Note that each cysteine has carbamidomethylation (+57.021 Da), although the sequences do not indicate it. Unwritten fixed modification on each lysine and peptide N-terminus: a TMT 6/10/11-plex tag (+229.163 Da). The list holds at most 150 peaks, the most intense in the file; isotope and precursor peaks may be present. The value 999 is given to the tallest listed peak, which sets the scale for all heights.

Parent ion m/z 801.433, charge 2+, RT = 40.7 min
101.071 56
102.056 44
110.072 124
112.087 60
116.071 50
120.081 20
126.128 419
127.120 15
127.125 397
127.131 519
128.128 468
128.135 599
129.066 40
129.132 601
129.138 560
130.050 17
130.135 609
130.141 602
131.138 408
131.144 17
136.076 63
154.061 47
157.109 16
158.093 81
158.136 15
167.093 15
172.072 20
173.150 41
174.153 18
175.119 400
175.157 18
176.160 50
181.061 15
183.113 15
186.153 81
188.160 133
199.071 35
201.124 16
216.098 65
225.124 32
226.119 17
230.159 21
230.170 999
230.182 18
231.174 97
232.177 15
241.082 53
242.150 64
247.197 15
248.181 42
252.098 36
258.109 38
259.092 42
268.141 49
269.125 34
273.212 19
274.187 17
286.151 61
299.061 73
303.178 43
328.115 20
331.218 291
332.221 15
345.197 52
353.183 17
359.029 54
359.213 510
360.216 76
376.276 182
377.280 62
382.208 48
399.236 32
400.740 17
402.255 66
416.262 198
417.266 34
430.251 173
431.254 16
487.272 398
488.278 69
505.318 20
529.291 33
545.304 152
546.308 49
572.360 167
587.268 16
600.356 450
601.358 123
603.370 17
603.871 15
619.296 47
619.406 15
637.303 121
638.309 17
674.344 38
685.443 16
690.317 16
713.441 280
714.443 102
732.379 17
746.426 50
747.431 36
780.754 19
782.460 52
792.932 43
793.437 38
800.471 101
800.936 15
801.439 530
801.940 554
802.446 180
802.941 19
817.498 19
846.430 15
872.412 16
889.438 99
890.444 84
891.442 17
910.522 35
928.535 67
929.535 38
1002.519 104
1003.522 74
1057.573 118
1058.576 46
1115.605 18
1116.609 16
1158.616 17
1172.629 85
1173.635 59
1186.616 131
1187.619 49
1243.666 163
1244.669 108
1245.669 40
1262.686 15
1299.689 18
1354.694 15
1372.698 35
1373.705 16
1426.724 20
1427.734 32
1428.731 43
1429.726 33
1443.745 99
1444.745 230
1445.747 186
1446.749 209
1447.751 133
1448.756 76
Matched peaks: whole tag = 230.17, tag reporter = 130.14, tag reporter = 130.14, tag reporter = 129.13, tag reporter = 128.14, tag reporter = 129.14, precursor++ 13C = 801.94, precursor++ = 801.44, tag reporter = 127.13, b1+ = 359.21, tag reporter = 128.13, b4+ = 600.36, tag reporter = 126.13, tag reporter = 131.14, y1+ = 175.12, b3+ = 487.27, tag reporter = 127.13, a1+ = 331.22, b5+ = 713.44, y3+ = 416.26, precursor++ 13C2 = 802.45, b2+ = 430.25, a4+ = 572.36, y11+ = 1243.67, y4+ = 545.30, b9+ = 1186.62, b4+ 13C = 601.36, b8+ = 1057.57, y11+ 13C = 1244.67, y8+ = 1002.52, b5+ 13C = 714.44, y7+ = 889.44, whole tag 13C = 231.17, y10+ = 1172.63, y7+ 13C = 890.44, y1-NH3+ = 158.09, b1+ 13C = 360.22, y8+ 13C = 1003.52, b3+ 13C = 488.28, b7+ = 928.54, a2+ = 402.26, int(SQ) = 216.10, int(LQ) = 242.15, y2-NH3+ = 286.15, imm R-NH3 = 112.09, y10+ 13C = 1173.64, imm Q = 101.07, int(EE-H2O) = 241.08, b6-H2O+ = 782.46, y4+ 13C = 546.31, b9+ 13C = 1187.62, b8+ 13C = 1058.58, imm E = 102.06, precursor-NH3++ = 792.93, y2+ = 303.18, int(EE) = 259.09, y11+ 13C2 = 1245.67, int(AG) = 129.07, b7+ 13C = 929.54, int(QE) = 258.11, precursor-NH3++ 13C = 793.44, y5+ = 674.34, b7-H2O+ = 910.52, y3+ 13C = 417.27, y3-NH3+ = 399.24, precursor++ 13C3 = 802.94, b10+ = 1299.69, y9+ = 1115.61, a9+ = 1158.62, y7+ 13C2 = 891.44, tag reporter = 131.14, a5+ = 685.44, y1-H2O+ = 157.11, b2+ 13C = 431.25, int(LS) = 201.12, y9+ 13C = 1116.61, y7-NH3+ = 872.41, tag reporter = 127.12, a1+ 13C = 332.22, int(LS-H2O) = 183.11, whole tag 13C2 = 232.18
Top hit: EAGILSQEELQR, very likely
Formula: C65[13C]4H117N18[15N]O24 | Share of listed intensity explained: 80% | Measured neutral mass: 1600.851 Da

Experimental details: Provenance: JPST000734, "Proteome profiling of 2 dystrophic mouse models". Organism: Mus musculus. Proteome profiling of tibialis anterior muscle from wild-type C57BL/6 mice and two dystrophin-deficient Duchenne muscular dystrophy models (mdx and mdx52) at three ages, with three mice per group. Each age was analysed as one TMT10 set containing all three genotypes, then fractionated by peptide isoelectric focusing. Conditions of this sample: strain: C57BL/6 background; material: tibialis anterior muscle; health: mixed: healthy and Duchenne muscular dystrophy models; time: 16 weeks of age; multiplexed genotypes: wild type, mdx, mdx52 (3 mice each); fraction: IEF fraction 28. Digestion protease: trypsin. The measurements used Q Exactive as the mass spectrometer and HCD for fragmentation.